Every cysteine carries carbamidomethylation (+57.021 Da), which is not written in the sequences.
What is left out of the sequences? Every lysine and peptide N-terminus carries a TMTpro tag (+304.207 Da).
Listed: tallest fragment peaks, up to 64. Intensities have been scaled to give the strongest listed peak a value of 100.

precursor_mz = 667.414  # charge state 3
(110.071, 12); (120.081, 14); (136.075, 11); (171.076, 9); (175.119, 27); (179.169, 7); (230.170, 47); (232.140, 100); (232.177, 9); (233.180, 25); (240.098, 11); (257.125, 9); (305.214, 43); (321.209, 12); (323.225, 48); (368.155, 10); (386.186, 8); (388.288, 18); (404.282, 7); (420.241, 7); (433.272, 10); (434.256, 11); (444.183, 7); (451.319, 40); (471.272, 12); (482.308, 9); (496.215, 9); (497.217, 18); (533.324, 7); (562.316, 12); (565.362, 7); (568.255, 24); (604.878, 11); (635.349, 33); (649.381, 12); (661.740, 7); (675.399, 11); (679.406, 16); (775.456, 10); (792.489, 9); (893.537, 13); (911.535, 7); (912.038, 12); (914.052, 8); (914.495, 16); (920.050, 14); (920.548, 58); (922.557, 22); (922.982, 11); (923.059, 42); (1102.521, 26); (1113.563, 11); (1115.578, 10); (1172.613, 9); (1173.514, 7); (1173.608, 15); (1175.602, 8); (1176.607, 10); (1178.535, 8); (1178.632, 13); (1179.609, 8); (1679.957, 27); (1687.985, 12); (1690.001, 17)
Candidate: EQIKTLNNK (high)
Molecular formula: C70[13C]21H157N17[15N]6O25 | Monoisotopic mass: 1999.2248 Da | Bonds covered: 8 of 8 | Neutral mass: 1999.220 Da
What each peak is:
305.214: cleaved tag
434.256: b1
451.319: y1
562.316: b2
565.362: y2
604.878: b5 2+
661.740: precursor-NH3 3+
675.399: b3
679.406: y3
775.456: b8 2+
792.489: y4
893.537: y5

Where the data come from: Organism of origin: Homo sapiens. Protein cleavage by trypsin. Spectra from Orbitrap Exploris 480, fragmentation method HCD.